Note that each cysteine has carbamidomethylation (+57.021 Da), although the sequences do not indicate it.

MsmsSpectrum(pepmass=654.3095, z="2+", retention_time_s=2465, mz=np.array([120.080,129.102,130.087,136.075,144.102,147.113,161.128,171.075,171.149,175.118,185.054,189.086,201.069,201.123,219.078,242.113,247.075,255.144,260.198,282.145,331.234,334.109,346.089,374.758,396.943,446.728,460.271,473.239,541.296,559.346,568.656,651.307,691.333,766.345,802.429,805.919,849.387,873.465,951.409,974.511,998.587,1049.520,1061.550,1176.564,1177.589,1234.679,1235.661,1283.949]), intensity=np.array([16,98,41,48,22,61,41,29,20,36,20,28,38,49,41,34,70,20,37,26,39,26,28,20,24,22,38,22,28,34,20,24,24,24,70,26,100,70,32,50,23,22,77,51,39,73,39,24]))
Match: not identified
Precursor neutral mass: 1306.604 Da

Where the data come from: Organism(s): Homo sapiens. Experimental condition: material: retinal pigment epithelium, organelle-enriched fraction; clinical group: no AMD (Minnesota Grading System stage 1). Proteolytic enzyme: trypsin. Instrument for these spectra: Orbitrap Fusion Lumos.